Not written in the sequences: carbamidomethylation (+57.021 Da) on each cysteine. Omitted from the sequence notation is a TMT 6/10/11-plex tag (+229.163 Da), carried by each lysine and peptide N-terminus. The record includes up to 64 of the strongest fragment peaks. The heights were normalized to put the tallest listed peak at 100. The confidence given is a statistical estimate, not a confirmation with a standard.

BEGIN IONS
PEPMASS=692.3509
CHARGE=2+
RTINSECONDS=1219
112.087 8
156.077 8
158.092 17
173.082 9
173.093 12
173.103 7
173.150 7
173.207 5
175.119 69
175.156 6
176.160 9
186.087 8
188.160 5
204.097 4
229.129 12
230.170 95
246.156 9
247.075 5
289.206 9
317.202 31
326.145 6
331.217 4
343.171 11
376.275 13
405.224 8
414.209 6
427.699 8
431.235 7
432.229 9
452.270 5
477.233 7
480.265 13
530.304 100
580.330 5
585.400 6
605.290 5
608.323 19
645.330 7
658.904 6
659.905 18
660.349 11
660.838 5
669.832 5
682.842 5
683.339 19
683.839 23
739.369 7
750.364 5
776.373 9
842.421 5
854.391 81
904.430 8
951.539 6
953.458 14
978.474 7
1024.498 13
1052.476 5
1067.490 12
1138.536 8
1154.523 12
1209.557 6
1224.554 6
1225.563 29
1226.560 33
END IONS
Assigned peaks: 175.119 y1 +R, 246.156 y2 +A, 431.235 y4 +AN, 530.304 y5 +V, 645.330 y6 +D, 776.373 y7 +M, 904.430 y8 +Q, 1067.490 y9 +Y, 317.202 b1 +S, 480.265 b2 +Y, 608.323 b3 +Q, 739.369 b4 +M, 854.391 b5 +D, 953.458 b6 +V, 1024.498 b7 +A, 1138.536 b8 +N, 158.092 y1-NH3, 229.129 y2-NH3, 343.171 y3-NH3, 414.209 y4-NH3, 289.206 a1, 452.270 a2, 580.330 a3, 683.339 parent-H2O(2+), 683.839 parent-NH3(2+), 186.087 internal AN, 247.075 internal MD, 112.087 imm R-NH3, 230.170 whole tag
Likeliest peptide: SYQMDVANAR (almost certain, 99%)
Molecular formula: C55[13C]4H95N16[15N]O19S | Calculated mass: 1382.6815 Da | Precursor error: +4.1 ppm | Bonds covered: 9 of 9 | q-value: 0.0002 | Protein: Delta-aminolevulinic acid dehydratase (hemB, A0A6P1ZKU2) | Protein positions: 221-230 | Taxon: Oceanidesulfovibrio marinus

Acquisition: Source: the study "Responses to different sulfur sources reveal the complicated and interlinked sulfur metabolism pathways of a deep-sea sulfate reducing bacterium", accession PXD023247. The biological source of the sample is Oceanidesulfovibrio marinus. Experimental condition: run type: fraction series; strain: CS1; material: cells. Proteins were proteolysed with trypsin. Data were collected with HCD fragmentation on Q Exactive Plus.